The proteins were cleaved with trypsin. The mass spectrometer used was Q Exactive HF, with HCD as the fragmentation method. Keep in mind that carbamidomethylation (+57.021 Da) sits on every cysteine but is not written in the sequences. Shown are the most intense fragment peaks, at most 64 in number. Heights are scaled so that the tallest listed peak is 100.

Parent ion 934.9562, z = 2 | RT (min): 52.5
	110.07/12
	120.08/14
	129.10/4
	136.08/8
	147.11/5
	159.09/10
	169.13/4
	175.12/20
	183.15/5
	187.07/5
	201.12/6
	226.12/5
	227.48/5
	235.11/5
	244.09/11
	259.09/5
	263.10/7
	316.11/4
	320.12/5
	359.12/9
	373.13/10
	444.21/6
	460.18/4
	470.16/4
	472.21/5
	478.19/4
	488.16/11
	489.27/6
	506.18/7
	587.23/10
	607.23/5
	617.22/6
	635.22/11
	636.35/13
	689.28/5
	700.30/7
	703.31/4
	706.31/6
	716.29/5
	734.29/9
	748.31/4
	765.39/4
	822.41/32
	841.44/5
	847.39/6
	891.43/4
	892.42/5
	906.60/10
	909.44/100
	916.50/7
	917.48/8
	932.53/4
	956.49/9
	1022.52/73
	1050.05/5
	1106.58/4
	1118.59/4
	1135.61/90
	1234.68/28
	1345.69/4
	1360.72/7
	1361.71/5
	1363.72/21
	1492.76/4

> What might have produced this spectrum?
FDGGEEVLISGEFNSLR (confident)

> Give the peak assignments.
175.12,y1
489.27,y4
636.35,y5
765.39,y6
822.41,y7
909.44,y8
1022.52,y9
1135.61,y10
1234.68,y11
1363.72,y12
1492.76,y13
263.10,b2
320.12,b3
506.18,b5
635.22,b6
734.29,b7
847.39,b8
891.43,y8-H2O
892.42,y8-NH3
1118.59,y10-NH3
1345.69,y12-H2O
617.22,b6-H2O
716.29,b7-H2O
235.11,a2
478.19,a5
607.23,a6
706.31,a7
187.07,internal GE
201.12,internal IS
244.09,internal GGE
259.09,internal EE
316.11,internal GEE
359.12,internal DGGE
373.13,internal GGEE
120.08,immonium F

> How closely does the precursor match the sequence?
Taking 934.9549 as the calculated m/z, the error equals +1.4 ppm.

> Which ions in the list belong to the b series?
b2, b3, b5, b6, b7 and b8.